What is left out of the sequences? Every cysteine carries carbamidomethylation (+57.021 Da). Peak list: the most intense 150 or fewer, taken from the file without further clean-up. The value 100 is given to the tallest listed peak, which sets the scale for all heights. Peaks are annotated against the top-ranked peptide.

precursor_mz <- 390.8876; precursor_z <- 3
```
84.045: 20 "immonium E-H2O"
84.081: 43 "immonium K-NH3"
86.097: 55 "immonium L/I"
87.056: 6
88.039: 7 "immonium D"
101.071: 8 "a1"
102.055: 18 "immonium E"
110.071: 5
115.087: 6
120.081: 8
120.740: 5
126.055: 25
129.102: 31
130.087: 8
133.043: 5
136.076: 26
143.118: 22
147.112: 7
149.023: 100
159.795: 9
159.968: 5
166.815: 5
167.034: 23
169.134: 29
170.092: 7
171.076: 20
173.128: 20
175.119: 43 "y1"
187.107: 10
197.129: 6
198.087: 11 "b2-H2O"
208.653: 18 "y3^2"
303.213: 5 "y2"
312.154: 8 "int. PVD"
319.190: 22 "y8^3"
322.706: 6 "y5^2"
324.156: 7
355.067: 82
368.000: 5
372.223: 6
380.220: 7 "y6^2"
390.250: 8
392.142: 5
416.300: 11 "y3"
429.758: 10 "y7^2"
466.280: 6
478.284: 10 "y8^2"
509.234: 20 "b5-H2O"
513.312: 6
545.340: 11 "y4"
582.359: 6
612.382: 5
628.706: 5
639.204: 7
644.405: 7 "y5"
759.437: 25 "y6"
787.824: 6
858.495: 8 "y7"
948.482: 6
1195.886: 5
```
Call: QSPVDVELKR, 99%
Modified residues: none
Molecular formula: C50H87N15O17
Theoretical neutral mass: 1169.6404 Da
Bond coverage: 8 of 9
Protein: Carbonic anhydrase-related protein 11 (CA11, O75493)
Taxon: Homo sapiens
Precursor neutral mass: 1169.641 Da

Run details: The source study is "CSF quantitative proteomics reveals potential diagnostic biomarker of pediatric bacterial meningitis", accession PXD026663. The material is from Homo sapiens. Digestion protease: trypsin. The instrument was Q Exactive. Note that fragments of known charge are reported as if singly charged.